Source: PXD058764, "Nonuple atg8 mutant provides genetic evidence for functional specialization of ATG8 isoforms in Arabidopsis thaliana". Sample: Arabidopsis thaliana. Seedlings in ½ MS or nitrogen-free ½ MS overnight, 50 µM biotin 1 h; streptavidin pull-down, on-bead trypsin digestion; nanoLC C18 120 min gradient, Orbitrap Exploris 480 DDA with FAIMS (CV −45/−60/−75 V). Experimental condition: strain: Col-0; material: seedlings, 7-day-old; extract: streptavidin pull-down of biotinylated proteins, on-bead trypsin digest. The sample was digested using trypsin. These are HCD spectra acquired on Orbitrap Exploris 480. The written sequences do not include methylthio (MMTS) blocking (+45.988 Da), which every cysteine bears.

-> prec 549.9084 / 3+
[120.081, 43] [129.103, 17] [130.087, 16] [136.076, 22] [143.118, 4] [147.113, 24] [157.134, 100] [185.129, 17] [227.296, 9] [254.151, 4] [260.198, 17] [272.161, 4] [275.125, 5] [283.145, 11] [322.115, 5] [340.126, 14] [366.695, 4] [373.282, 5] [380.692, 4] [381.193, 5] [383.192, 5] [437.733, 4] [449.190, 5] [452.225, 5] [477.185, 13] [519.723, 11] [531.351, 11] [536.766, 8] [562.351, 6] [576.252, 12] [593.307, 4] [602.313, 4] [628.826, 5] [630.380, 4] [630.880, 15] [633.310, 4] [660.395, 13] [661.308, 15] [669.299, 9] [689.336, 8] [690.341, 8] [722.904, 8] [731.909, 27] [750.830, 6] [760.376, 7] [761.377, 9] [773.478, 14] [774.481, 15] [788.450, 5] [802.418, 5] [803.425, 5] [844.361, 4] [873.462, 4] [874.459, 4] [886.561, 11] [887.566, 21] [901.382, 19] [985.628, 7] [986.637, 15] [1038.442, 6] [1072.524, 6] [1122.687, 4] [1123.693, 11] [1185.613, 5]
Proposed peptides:
  FYGIEHGGGYDSW[Trp->Kynurenin]R [possible]
Neutral mass: 1646.703 Da
Matched peaks: 452.225 is y3+ +SW[Trp->Kynurenin]R | 844.361 is y7+ | 901.382 is y8+ +G | 1038.442 is y9+ +H | 519.723 is y9++ | 669.299 is y12++ +GIE | 750.830 is y13++ +Y | 275.125 is y4-H2O++ | 283.145 is a2+ | 120.081 is imm. F | 136.076 is imm. Y